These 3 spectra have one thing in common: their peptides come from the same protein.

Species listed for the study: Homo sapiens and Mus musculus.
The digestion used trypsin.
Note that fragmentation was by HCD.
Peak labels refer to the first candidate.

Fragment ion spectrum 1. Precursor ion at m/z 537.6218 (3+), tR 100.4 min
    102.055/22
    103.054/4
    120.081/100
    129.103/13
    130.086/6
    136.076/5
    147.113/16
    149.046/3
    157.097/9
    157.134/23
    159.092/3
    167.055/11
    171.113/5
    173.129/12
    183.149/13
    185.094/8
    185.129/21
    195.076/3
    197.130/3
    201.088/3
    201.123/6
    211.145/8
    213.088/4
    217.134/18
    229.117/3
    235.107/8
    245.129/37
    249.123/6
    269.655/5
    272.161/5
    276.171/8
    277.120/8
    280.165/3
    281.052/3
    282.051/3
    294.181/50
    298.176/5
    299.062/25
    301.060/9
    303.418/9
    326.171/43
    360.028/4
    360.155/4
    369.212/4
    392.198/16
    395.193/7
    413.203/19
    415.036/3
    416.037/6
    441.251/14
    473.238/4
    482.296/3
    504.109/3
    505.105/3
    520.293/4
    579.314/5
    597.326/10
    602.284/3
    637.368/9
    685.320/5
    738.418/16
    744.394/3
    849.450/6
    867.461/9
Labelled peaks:
147.113,y(1)
294.181,y(2)
441.251,y(3)
269.655,y(4)(2+)
637.368,y(5)
738.418,y(6)
867.461,y(7)
185.129,b(2)
272.161,b(3)
369.212,b(4)
482.296,b(5)
597.326,b(6)
744.394,b(7)
129.103,y(1)-H2O
130.086,y(1)-NH3
276.171,y(2)-H2O
520.293,y(4)-H2O
849.450,y(7)-H2O
579.314,b(6)-H2O
157.134,a(2)
157.097,int. SP-CO
173.129,int. TV-CO
183.149,int. PL-CO
185.094,int. SP
197.130,int. VP
201.123,int. TV
211.145,int. PL
217.134,int. PF-CO
229.117,int. LD
245.129,int. PF
249.123,int. FE-CO
277.120,int. FE
280.165,int. SPL-H2O
298.176,int. SPL
326.171,int. PLD
392.198,int. PFF
413.203,int. SPLD
473.238,int. PLDF
602.284,int. PLDFE
102.055,imm. E
120.081,imm. F
Assignment: LASPLDFETVPFFK - 0.99

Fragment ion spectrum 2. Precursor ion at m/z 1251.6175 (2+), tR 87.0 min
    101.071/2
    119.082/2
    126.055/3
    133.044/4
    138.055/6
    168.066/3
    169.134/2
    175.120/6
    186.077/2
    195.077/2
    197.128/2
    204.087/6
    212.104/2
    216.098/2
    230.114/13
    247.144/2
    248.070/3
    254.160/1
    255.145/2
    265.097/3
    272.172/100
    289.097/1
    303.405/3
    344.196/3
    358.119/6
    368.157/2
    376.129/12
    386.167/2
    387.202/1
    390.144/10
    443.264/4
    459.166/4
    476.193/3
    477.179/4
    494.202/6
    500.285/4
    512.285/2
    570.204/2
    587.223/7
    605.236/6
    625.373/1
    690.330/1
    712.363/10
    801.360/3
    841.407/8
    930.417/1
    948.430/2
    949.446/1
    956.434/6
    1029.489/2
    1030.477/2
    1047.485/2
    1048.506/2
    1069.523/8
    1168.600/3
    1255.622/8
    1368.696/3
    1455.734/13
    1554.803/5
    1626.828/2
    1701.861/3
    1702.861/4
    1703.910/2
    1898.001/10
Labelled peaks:
175.120,y(1)
272.172,y(2)
387.202,y(3)
500.285,y(4)
712.363,y(6)
841.407,y(7)
956.434,y(8)
1069.523,y(9)
1168.600,y(10)
1255.622,y(11)
1368.696,y(12)
1455.734,y(13)
1554.803,y(14)
1701.861,y(15)
1898.001,y(17)
230.114,b(2)
390.144,b(3)
477.179,b(4)
605.236,b(5)
801.360,b(7)
948.430,b(8)
1047.485,b(9)
254.160,y(2)-H2O
255.145,y(2)-NH3
212.104,b(2)-H2O
459.166,b(4)-H2O
587.223,b(5)-H2O
930.417,b(8)-H2O
1029.489,b(9)-H2O
1030.477,b(9)-NH3
169.134,int. PV-CO
197.128,int. PV
216.098,int. SQ
247.144,int. VF
248.070,int. C(cam)S
289.097,int. QC(cam)
344.196,int. PVF
358.119,int. QC(cam)S-H2O
376.129,int. QC(cam)S
443.264,int. PVFV
101.071,imm. Q
133.044,imm. C(cam)
1702.861,y(15) 13C
Assignment: TQC(cam)SQPVFVSISVIDEPDLDPR - 0.99

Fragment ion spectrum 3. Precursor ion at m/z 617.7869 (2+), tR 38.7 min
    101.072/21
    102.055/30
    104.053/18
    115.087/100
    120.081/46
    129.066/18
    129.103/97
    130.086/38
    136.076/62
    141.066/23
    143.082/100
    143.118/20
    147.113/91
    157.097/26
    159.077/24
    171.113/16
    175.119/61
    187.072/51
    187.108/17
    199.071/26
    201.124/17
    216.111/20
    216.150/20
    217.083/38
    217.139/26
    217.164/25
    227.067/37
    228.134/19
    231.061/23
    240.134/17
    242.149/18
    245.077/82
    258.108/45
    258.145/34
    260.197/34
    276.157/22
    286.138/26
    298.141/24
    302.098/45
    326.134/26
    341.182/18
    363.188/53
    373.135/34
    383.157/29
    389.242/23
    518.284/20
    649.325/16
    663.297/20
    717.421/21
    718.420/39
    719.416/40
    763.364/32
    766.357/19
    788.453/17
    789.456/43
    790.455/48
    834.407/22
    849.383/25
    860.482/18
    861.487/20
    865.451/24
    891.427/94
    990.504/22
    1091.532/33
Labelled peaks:
147.113,y(1)
260.197,y(2)
389.242,y(3)
518.284,y(4)
649.325,y(5)
763.364,y(6)
834.407,y(7)
891.427,y(8)
990.504,y(9)
245.077,b(2)
129.103,y(1)-H2O
130.086,y(1)-NH3
227.067,b(2)-H2O
326.134,b(3)-H2O
383.157,b(4)-H2O
102.055,a(1)
217.083,a(2)
228.134,int. VGA
104.053,imm. M
Assignment: EDVGANMEEIK - 0.99

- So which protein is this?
  Cadherin-related family member 2 (Cdhr2, E9Q7P9, Mus musculus).

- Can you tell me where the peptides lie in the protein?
  LASPLDFETVPFFK (81-94), TQCSQPVFVSISVIDEPDLDPR (219-240), EDVGANMEEIK (1056-1066).

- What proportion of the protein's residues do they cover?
  The peptides include 47 of the 1308 residues of the protein (4%).